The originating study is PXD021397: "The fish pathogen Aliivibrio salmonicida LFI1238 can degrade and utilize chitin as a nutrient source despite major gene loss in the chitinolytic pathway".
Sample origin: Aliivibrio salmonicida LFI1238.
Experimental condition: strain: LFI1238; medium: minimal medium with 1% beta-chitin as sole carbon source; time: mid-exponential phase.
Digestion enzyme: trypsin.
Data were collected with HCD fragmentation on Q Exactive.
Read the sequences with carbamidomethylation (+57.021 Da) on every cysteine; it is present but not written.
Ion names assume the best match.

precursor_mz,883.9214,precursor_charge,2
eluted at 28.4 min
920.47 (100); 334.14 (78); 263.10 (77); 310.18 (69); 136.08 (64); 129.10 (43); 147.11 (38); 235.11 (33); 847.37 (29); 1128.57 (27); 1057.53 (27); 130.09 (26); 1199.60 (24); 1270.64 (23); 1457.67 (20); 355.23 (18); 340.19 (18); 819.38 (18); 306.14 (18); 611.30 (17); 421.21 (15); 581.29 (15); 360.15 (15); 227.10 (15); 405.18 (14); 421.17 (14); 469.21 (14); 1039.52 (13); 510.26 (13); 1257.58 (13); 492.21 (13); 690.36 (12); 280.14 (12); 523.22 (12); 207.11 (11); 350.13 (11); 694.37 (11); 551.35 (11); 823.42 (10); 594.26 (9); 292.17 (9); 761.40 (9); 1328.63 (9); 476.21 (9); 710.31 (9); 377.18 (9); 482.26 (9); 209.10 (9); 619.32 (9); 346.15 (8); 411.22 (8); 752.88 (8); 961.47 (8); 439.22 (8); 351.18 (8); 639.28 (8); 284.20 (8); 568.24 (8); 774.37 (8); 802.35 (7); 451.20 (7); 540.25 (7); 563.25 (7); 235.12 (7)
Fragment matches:
920.47 → y8
334.14 → b3
263.10 → b2
310.18 → y2
136.08 → imm Y
129.10 → y1-H2O
147.11 → y1
235.11 → a2
847.37 → b8
1128.57 → y10
1057.53 → y9
130.09 → y1-NH3
1199.60 → y11
1270.64 → y12
1457.67 → b14
340.19 → int PEL
819.38 → a8
306.14 → a3
611.30 → int PELAAE
421.21 → y3-H2O
581.29 → y5
227.10 → int PE
421.17 → int DAYA
1039.52 → y9-H2O
510.26 → y4
1257.58 → b12
280.14 → int AAH
350.13 → int DAY
694.37 → y6
823.42 → y7
292.17 → y2-H2O
1328.63 → b13
710.31 → b7
377.18 → int AYAA
482.26 → int PELAA
209.10 → int AH
411.22 → int PELA
752.88 → y14++
439.22 → y3
351.18 → int AAAH
639.28 → b6
568.24 → b5
540.25 → a5
235.12 → int HP
Suggested sequence: FDAYAAAHPELAAEYK, probability 99%
Formula: C82H115N19O25
Monoisotopic mass: 1765.8312 Da
Matched intensity: 83%
Backbone bonds with an ion: 14 of 15
From protein: Transketolase (tktA, B6EMW0)
Residues: 311-326
Protein's organism: Aliivibrio salmonicida
Stretches of unproven order: F1-D2